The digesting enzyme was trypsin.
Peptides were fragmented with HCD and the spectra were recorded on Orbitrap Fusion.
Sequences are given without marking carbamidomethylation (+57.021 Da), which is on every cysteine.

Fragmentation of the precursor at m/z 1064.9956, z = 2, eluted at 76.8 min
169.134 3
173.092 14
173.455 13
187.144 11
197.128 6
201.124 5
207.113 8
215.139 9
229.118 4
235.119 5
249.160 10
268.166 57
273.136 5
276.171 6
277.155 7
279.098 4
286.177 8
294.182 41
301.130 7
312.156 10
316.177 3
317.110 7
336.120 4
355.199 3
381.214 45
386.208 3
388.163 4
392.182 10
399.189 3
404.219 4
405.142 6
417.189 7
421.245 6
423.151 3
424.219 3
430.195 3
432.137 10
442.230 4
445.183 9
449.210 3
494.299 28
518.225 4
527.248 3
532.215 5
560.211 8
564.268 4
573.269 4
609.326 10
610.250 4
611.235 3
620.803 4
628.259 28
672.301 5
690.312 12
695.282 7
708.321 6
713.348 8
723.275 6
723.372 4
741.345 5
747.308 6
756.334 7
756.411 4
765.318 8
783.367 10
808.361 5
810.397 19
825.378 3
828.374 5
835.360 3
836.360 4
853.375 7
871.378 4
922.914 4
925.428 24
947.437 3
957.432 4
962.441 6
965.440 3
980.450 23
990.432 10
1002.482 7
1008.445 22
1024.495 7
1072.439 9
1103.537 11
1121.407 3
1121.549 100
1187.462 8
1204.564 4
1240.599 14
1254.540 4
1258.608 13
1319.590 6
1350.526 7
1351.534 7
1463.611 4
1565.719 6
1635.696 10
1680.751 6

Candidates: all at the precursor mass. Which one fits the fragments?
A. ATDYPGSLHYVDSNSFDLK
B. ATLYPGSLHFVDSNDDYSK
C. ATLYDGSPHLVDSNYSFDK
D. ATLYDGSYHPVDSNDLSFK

The answer is ATLYDGSYHPVDSNDLSFK, option D. Number of matched b and y ions: 8 for A, 3 for B, 7 for C and 22 for D.

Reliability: very strong
Annotation: internal PV-CO 169.134; b2 173.092; internal TL-CO 187.144; internal PV 197.128; internal LS 201.124; internal TL 215.139; internal DL 229.118; internal HP 235.119; b3-H2O 268.166; internal YH-CO 273.136; y2-H2O 276.171; y2-NH3 277.155; internal YD 279.098; b3 286.177; y2 294.182; internal YH 301.130; internal PVD 312.156; internal DSN 317.110; internal YDG 336.120; y3 381.214; internal SYH 388.163; internal LYD 392.182; internal PVDS 399.189; internal YDGS 423.151; internal SNDL 430.195; internal DSND 432.137; internal GSYH 445.183; y4 494.299; b5 564.268; y5 609.326; y11-H2O++ 620.803; internal PVDSND 628.259; b7-H2O 690.312; b7 708.321; y6 723.372; y14++ 783.367; y7 810.397; b8-H2O 853.375; b8 871.378; y8 925.428; a9 980.450; b9-H2O 990.432; b9 1008.445; y9 1024.495; y10-H2O 1103.537; y10 1121.549; b11 1204.564; y11-H2O 1240.599; y11 1258.608; b12 1319.590; y14 1565.719; b15 1635.696; y15 1680.751